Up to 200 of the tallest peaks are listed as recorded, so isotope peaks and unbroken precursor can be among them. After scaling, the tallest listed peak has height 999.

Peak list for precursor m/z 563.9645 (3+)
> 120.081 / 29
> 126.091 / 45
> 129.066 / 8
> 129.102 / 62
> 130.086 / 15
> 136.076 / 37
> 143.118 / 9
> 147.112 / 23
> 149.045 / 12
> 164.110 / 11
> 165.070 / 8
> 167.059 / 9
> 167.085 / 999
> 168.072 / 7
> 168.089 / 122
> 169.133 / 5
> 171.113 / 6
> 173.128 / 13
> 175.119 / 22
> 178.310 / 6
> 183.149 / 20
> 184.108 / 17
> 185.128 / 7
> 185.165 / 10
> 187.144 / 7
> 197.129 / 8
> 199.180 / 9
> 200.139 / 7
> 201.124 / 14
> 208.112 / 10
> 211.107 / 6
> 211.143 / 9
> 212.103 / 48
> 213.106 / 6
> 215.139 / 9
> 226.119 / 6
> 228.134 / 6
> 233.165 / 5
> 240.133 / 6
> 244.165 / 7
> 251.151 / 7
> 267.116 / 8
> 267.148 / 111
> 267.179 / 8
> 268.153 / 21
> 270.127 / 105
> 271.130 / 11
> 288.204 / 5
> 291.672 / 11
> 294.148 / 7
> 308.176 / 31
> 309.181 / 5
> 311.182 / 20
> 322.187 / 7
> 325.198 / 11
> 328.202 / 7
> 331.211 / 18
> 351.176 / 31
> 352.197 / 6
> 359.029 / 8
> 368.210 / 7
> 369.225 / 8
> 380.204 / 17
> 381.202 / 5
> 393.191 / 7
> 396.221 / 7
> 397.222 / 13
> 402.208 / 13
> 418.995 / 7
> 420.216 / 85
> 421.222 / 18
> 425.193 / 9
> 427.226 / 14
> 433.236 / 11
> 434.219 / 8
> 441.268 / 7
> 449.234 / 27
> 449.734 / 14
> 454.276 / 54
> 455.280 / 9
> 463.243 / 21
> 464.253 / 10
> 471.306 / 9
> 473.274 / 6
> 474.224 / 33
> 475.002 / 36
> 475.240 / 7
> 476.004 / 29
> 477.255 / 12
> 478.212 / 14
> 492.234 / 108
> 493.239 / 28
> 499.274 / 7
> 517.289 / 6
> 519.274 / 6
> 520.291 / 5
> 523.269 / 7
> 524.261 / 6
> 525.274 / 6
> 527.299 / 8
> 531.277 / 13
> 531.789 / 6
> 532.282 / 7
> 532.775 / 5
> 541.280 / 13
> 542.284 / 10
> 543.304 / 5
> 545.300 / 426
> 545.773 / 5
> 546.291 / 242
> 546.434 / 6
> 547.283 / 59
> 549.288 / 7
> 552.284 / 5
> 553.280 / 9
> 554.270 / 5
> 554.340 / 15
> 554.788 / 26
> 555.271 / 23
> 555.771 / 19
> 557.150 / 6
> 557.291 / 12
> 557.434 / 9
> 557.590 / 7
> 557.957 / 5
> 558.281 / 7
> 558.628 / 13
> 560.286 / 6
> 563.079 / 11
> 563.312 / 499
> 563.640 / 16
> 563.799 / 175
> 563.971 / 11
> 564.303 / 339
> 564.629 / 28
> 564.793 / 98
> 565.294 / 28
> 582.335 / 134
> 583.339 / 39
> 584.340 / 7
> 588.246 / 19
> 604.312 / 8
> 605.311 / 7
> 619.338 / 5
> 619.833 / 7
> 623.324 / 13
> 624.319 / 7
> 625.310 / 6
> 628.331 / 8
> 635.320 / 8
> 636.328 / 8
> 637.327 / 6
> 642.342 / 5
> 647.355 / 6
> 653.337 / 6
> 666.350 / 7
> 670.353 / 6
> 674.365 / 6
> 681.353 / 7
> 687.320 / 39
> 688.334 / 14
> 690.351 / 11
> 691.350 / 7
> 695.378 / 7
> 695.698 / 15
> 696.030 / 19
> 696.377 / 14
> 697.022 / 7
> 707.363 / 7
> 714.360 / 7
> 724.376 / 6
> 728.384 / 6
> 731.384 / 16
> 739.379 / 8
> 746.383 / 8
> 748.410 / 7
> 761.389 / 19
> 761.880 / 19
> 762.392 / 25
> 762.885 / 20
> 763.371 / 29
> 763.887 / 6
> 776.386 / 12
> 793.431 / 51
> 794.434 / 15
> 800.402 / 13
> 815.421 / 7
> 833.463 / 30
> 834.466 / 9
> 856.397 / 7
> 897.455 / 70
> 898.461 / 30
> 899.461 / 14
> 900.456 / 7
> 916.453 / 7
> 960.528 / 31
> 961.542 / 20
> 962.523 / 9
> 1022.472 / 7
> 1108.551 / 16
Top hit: RTPVQPNPIVYM[Oxidation]MK
Reliability: low
Competing matches: RTPVQPNPIVYMM[Oxidation]K [low]
Measured neutral mass: 1688.872 Da
Fragment annotation (best match): y1 147.112; y3 425.193; y4 588.246; y5 687.320; y6 800.402; y7 897.455; y7^2 449.234; y9 1108.551; b4 454.276; b5 582.335; b5^2 291.672; b7 793.431; b7^2 397.222; y1-H2O 129.102; y1-NH3 130.086; y5-CH4SO 623.324; y7-CH4SO 833.463; b10-NH3^2 543.304; a5 554.340; parent-H2O^3 557.957; imm(Y) 136.076; y7^2 isotope 449.734; b4 isotope 455.280; b5 isotope 583.339; b5 2nd isotope 584.340; b7 isotope 794.434; y7-CH4SO isotope 834.466; y7 isotope 898.461; y7 2nd isotope 899.461

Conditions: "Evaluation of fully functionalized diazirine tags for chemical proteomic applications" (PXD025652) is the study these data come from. Sample origin: Homo sapiens. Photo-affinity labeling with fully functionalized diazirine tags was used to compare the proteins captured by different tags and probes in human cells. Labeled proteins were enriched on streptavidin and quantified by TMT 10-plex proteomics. Digest: trypsin. Note that the data were acquired on Orbitrap Fusion Lumos with HCD fragmentation.